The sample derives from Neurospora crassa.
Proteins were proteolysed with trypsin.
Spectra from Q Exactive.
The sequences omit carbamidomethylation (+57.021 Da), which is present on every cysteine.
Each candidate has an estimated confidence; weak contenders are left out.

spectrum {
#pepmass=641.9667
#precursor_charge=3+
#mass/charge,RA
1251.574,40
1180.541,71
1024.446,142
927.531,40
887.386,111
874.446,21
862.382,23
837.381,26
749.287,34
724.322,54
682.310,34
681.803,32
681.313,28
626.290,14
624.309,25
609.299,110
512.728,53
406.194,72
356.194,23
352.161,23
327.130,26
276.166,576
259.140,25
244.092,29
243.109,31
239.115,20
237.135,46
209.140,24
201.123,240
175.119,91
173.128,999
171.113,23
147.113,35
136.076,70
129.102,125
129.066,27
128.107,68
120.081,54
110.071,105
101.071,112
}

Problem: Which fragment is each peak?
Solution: 175.12 [y1 +R] | 276.17 [y2 +T] | 609.30 [y5 +FAD] | 724.32 [y6 +D] | 887.39 [y7 +Y] | 1024.45 [y8 +H] | 512.73 [y8²⁺] | 1180.54 [y10 +GV] | 1251.57 [y11 +A] | 626.29 [y11²⁺] | 862.38 [y16²⁺] | 201.12 [b2 +TV] | 259.14 [y2-NH3] | 681.31 [y12-H2O²⁺] | 681.80 [y12-NH3²⁺] | 173.13 [a2] | 129.07 [AG internal] | 171.11 [VA internal] | 209.14 [VH-CO internal] | 237.14 [VH internal] | 244.09 [DQ internal] | 356.19 [QAGV internal] | 101.07 [imm. Q] | 110.07 [imm. H] | 120.08 [imm. F] | 136.08 [imm. Y] | 682.31 [y12-NH3²⁺ M+1]

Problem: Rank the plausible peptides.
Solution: TVAGTDQAGVHYDFADTR (0.99)

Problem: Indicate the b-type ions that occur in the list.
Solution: b2.

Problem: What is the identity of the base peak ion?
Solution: Ion a2 is the peak at m/z 173.128: the first 2 residues (TV), charge 1+, minus CO.

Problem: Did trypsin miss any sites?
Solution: No missed cleavages.